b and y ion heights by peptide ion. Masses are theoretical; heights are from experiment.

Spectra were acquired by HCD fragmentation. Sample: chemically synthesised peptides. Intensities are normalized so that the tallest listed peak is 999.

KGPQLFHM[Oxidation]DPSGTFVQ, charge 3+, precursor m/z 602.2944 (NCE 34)
147.0764	999	y1
186.1237	20	b2
246.1448	180	y2
404.7269	30	b7^2
411.2350	20	b4
478.2446	20	b8^2
524.3191	50	b5
535.7581	270	b9^2
584.2844	40	b10^2
627.8004	110	b11^2
656.3112	160	b12^2
671.3875	60	b6
697.8241	909	y12^2
706.8350	360	b13^2
780.3692	130	b14^2
808.4464	110	b7
955.4818	50	b8
1070.5088	210	b9
1394.6409	30	y12

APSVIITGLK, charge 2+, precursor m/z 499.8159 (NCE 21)
147.1128	30	y1
169.0972	240	b2
256.1292	70	b3
317.2183	30	y3
322.7207	20	y6^2
355.1976	110	b4
415.7709	50	y8^2
418.2660	50	y4
464.2973	999	y9^2
468.2816	50	b5
531.3501	130	y5
581.3657	20	b6
644.4341	260	y6
743.5026	70	y7
830.5346	310	y8
927.5873	20	y9

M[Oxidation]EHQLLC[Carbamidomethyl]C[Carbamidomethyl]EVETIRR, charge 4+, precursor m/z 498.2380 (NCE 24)
175.1190	10	y1
271.6050	20	b4^2
328.1471	80	b5^2
337.7008	10	y5^2
354.8502	30	y8^3
384.6891	50	b6^2
387.2350	70	y6^2
408.1938	140	y9^3
414.1442	10	b3
445.8884	40	y10^3
451.7563	130	y7^2
464.7044	30	b7^2
531.7717	529	y8^2
542.2028	50	b4
571.9556	10	y13^3
611.7870	999	y9^2
614.9698	10	y14^3
655.2868	260	b5
668.3290	160	y10^2
724.8710	20	y11^2
768.3709	100	b6
928.4016	10	b7

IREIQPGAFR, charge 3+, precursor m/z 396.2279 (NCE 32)
175.1190	190	y1
270.1924	90	b2
274.1530	120	y5^2
322.1874	60	y2
393.2245	60	y3
399.2350	999	b3
450.2459	340	y4
512.3191	440	b4
547.2987	959	y5
640.3777	100	b5

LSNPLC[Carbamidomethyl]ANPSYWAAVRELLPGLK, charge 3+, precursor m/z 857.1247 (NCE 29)
147.1128	101	y1
201.1234	126	b2
260.1969	76	y2
315.1663	114	b3
412.2191	139	b4
414.2711	822	y4
525.3031	38	b5
527.3552	89	y5
640.4392	38	y6
676.9061	51	y12^2
685.3338	25	b6
756.3709	38	b7
758.4377	25	y13^2
801.9537	63	y14^2
850.4802	885	y15^2
907.5016	493	y16^2
943.0201	569	y17^2
1023.0355	999	y18^2
1079.5775	316	y19^2
1095.6885	25	y10
1128.1039	809	y20^2
1166.7256	76	y11
1185.1254	63	y21^2
1228.6414	51	y22^2
1352.8049	76	y12
1699.9530	63	y15

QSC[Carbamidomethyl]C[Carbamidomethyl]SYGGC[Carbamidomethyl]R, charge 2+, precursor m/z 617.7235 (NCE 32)
175.1190	120	y1
216.0979	120	b2
335.1496	60	y2
376.1285	220	b3
392.1711	170	y3
449.1925	949	y4
510.1782	120	y8^2
612.2559	649	y5
699.2879	999	y6
859.3185	679	y7
1019.3492	539	y8
1106.3812	220	y9

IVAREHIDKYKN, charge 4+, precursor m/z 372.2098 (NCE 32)
133.0608	999	y1
213.1598	74	b2
261.1557	481	y2
353.7034	92	b6^2
390.7162	111	y6^2
424.2191	314	y3
425.2264	204	y10^3
458.2492	296	y11^3
459.2456	74	y7^2
467.7589	92	b8^2
552.3140	259	y4
601.8174	74	y9^2
637.3360	148	y10^2
667.3409	444	y5
706.3995	222	b6
780.4250	92	y6

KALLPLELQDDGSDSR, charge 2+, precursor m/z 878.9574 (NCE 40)
175.1190	190	y1
200.1394	90	b2
262.1510	999	y2
313.2234	270	b3
377.1779	30	y3
426.3075	190	b4
464.2100	20	y4
521.2314	609	y5
523.3602	10	b5
636.2584	300	y6
751.2853	60	y7
765.4869	20	b7
879.3439	90	y8
992.4279	120	y9
1121.4706	80	y10
1234.5546	40	y11
1331.6074	350	y12
1444.6914	20	y13

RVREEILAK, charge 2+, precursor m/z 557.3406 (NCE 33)
147.1128	899	y1
218.1499	599	y2
271.1639	70	b4^2
331.2340	200	y3
335.6852	899	b5^2
392.2272	400	b6^2
412.2779	200	b3
444.3181	150	y4
448.7693	999	b7^2
484.2878	919	b8^2
541.3205	100	b4
573.3607	90	y5
670.3631	80	b5
783.4471	130	b6
896.5312	150	b7
957.5728	110	y8
967.5684	120	b8